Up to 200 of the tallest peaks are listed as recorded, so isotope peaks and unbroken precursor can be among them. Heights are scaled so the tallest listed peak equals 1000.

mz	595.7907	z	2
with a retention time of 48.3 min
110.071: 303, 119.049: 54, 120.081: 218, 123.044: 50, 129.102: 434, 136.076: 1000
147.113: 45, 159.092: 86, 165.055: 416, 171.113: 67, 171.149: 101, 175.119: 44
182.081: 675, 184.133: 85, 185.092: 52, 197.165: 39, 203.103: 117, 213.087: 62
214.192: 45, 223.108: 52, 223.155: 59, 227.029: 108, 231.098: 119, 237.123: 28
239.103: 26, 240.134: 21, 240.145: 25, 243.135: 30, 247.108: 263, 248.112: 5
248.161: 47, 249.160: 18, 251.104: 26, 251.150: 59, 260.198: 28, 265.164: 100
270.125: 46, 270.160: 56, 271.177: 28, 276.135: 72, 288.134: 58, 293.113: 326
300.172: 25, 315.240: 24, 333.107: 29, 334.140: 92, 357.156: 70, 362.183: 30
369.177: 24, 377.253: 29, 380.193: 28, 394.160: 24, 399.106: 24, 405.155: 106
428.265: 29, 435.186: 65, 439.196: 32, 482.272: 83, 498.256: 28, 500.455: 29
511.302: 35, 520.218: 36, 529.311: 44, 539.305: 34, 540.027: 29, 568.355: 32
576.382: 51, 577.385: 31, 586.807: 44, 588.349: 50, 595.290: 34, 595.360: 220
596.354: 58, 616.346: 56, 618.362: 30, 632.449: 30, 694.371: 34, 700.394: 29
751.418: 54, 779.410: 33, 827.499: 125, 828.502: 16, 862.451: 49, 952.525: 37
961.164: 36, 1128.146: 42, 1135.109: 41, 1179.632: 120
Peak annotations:
mz,ion
182.08,y1 +Y
428.27,b3 +KIW
529.31,b4 +T
265.16,b4++
616.35,b5 +S
779.41,b6 +Y
293.11,y2-H2O
394.16,y3-H2O
511.30,b4-H2O
862.45,b7-H2O
214.19,a2
588.35,a5
751.42,a6
136.08,Imm-Y
159.09,Imm-W
Putative peptide: KIWTSYTEY
Probability: 0.99
Close rivals: none found
Modified residues: none; Chemical formula: C57H79N11O17; Mass error: +1.1 ppm; Intensity explained: 34%; Protein: BTB/POZ domain-containing protein KCTD12 (KCTD12, Q96CX2); Protein's organism: Homo sapiens; Observed mass: 1189.567 Da; Residues whose order the peaks leave open: K1-W3, T7-E8

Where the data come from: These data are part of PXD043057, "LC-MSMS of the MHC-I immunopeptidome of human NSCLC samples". The sample was prepared from Homo sapiens. Experimental condition: material: lung tumor tissue; clinical group: non-small cell lung carcinoma; extract: MHC class I immunoprecipitation (W6/32), eluted peptides. Data were acquired on peptides that had not been treated with a protease. What were the spectra measured on? orbitrap.